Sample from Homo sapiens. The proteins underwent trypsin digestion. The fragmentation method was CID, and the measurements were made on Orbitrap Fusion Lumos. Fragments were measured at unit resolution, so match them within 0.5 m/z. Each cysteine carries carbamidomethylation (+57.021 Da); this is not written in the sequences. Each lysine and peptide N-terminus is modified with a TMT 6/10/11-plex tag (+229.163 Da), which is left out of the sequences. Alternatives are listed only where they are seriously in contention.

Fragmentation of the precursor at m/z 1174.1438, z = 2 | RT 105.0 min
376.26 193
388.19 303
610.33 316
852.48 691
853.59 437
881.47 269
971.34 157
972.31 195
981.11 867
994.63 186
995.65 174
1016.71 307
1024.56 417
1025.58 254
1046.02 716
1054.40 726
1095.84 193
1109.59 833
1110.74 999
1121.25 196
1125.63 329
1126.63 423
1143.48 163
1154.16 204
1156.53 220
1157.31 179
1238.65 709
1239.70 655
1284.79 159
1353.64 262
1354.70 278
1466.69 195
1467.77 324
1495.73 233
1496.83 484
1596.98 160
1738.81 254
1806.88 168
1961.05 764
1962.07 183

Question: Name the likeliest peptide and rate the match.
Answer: SAPGPLELDLTGDLESFK - 99%

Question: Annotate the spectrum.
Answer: 376.26 (y1); 388.19 (b2); 610.33 (y3); 852.48 (y5); 853.59 (y5 13C); 881.47 (b7); 994.63 (b8); 1024.56 (y7); 1025.58 (y7 13C); 1109.59 (b9); 1125.63 (y8); 1238.65 (y9); 1239.70 (y9 13C); 1353.64 (y10); 1354.70 (y10 13C); 1466.69 (y11); 1495.73 (b13); 1806.88 (b16-H2O)

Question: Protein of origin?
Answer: Rho GDP-dissociation inhibitor 1 (ARHGDIA, P52565), residues 81 to 98.

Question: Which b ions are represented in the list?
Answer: b2, b7, b8, b9 and b13.